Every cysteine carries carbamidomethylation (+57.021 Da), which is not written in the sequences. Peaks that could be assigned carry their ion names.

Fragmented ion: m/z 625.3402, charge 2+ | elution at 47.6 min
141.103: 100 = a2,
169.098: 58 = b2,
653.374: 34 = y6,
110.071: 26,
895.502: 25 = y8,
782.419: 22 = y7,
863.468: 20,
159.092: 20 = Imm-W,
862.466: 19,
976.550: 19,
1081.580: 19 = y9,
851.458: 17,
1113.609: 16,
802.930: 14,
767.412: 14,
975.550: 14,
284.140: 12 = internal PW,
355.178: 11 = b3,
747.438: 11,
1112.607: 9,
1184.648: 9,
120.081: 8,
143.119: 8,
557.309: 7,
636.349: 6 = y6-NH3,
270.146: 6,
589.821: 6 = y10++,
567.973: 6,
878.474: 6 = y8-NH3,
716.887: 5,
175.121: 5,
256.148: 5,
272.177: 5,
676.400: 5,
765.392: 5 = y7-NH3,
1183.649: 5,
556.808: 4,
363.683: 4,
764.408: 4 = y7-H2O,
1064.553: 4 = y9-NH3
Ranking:
1) APWLEPLRGPN - near certain
Formula: C58H88N16O15
Theoretical neutral mass: 1248.6615 Da
Explained intensity: 56%
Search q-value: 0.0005
Source protein: Photosystem II CP43 reaction center protein (psbC, P56778)
Precursor neutral mass: 1248.666 Da
Order not shown by the fragments: P6-N11

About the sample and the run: The material is from Arabidopsis thaliana. Experimental condition: strain: Col-0; genotype: wild type; treatment: 15N metabolic labelling. Peptides were produced with trypsin as the protease. These are HCD spectra acquired on Orbitrap Exploris 240.